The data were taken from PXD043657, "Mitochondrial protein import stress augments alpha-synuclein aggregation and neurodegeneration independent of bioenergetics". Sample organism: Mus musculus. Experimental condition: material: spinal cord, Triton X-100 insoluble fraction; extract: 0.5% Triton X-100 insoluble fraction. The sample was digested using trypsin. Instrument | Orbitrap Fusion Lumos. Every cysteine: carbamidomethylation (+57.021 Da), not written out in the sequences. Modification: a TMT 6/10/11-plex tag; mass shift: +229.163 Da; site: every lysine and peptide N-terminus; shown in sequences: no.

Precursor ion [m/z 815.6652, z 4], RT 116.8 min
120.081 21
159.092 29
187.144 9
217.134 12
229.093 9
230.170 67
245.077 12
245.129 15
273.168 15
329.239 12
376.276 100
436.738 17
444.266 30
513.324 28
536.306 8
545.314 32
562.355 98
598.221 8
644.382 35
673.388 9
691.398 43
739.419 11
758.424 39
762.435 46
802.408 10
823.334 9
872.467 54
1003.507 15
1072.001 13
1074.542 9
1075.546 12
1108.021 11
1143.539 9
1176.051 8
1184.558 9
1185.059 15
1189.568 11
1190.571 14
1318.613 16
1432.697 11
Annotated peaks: 376.276 [y1], 562.355 [y2], 691.398 [y3], 762.435 [y4], 329.239 [b1], 444.266 [b2], 545.314 [b3], 644.382 [b4], 758.424 [b5], 872.467 [b6], 1003.507 [b7], 1074.542 [b8], 1189.568 [b9], 1318.613 [b10], 273.168 [y2-NH3^2+], 673.388 [y3-H2O], 1184.558 [b21-NH3^2+], 229.093 [int. NN], 245.077 [int. DE], 159.092 [immonium W], 230.170 [tag ion], 1185.059 [b21-NH3^2+ isotope], 1190.571 [b9 isotope]
Suggested sequence: VDTVNNMADELINSGHSDAATIAEWK
Estimated confidence: confident, 99%
Mods: only the fixed ones
Molecular formula: C134[13C]8H225N35[15N]2O48S
Precursor error: +2.6 ppm
Protein: Spectrin beta chain, non-erythrocytic 1 (Sptbn1, Q62261)
Position in protein: 1755-1780
Precursor neutral mass: 3258.632 Da
Order not shown by the fragments: L11-I22